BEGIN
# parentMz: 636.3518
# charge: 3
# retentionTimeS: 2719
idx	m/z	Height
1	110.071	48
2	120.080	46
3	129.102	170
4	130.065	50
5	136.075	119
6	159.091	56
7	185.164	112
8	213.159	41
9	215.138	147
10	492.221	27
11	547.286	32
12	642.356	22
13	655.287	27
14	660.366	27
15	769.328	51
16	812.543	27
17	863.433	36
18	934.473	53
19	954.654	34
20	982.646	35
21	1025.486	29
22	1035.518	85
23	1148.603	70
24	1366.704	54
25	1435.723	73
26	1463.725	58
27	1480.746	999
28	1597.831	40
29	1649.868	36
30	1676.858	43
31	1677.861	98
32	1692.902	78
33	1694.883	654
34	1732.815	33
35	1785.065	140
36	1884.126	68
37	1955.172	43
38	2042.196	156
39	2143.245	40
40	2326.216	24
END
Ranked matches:
  LVPGTYKITASARGYNPV (strong)
Chemical formula: C87H139N23O25
Calculated monoisotopic mass: 1906.0312 Da
Precursor error: +1.2 ppm
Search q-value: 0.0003
Taxon: Bos taurus
Residues whose order the peaks leave open: L1-V2, G4-K7, S11-N16, P17-V18
Fragment assignments:
136.075,immonium Y
185.164,a2+
213.159,b2+
215.138,y2+
547.286,int(PGTYK)
660.366,int(PGTYKI)
863.433,y8+
934.473,y9+
1035.518,y10+
1148.603,y11+
1597.831,y15+
1676.858,y16-H2O+
1677.861,y16-NH3+
1692.902,b16+
1694.883,y16+

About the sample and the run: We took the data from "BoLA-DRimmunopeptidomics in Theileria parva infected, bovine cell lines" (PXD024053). This one is from Bos taurus. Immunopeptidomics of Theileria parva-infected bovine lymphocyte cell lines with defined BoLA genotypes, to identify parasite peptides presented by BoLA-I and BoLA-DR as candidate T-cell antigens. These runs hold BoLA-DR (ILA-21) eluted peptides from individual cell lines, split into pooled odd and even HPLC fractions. Enzyme field: none; sample not digested.